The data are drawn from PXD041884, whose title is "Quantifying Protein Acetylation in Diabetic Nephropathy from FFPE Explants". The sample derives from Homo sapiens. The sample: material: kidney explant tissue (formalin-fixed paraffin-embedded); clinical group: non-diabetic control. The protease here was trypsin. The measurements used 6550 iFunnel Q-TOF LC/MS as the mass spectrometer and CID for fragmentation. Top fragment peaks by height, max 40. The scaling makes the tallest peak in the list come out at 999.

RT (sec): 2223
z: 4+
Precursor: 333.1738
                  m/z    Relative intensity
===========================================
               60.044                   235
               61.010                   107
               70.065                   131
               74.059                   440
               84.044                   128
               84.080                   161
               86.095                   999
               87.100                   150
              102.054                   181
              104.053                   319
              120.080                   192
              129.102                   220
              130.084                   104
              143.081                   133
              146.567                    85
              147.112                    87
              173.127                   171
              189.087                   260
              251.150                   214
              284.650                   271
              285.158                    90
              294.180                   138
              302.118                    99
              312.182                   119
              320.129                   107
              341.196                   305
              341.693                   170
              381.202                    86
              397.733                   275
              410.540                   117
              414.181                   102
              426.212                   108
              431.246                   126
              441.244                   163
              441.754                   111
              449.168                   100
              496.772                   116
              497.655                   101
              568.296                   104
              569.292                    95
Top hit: TSMESLIHHFK
Reliability: 90%
Precursor error: +8.5 ppm
Share of listed intensity explained: 75%
Cleavages seen: 9 of 10
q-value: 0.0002
Organism: Homo sapiens
Precursor neutral mass: 1328.666 Da
Order taken from the database: T1-S2
Labelled peaks: 60.044: imm S | 74.059: y1^2+ | 84.044: imm E-18 | 84.080: imm K-17 | 86.095: imm L/I | 87.100: imm L/I isotope | 102.054: imm E | 104.053: imm M | 120.080: imm F | 129.102: y1-18 | 130.084: y1-17 | 147.112: y1 | 189.087: b2 | 251.150: int(IH) | 284.650: y4^2+ | 294.180: y2 | 302.118: b3-18 | 320.129: b3 | 341.196: y5^2+ | 381.202: y9^3+ | 397.733: y6^2+ | 431.246: y3 | 449.168: b4 | 496.772: y8-18^2+ | 568.296: y4